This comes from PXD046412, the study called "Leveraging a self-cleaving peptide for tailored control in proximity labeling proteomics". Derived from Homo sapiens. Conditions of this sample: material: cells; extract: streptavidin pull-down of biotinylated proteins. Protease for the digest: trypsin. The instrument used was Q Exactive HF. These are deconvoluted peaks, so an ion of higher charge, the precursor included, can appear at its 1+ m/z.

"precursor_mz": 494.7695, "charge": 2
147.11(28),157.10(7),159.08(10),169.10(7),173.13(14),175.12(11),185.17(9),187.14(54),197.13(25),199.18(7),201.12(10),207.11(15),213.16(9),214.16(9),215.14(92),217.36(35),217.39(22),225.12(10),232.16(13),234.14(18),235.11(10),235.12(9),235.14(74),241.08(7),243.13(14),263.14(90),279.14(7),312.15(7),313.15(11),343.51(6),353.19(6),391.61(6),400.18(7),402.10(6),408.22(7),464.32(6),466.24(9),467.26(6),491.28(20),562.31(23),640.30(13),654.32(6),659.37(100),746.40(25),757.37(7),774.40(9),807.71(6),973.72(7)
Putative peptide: ELSPAGSISK [0.99]
PTMs: none
Formula: C42H73N11O16
Theoretical neutral mass: 987.5237 Da
Explained intensity: 38%
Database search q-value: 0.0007
Precursor neutral mass: 987.524 Da
Peaks accounted for: y1 147.11 | y2 234.14 | y5 491.28 | y6 562.31 | y7 659.37 | y8 746.40 | b2 243.13 | b2-H2O 225.12 | b3-H2O 312.15 | a2 215.14 | int SPAG 313.15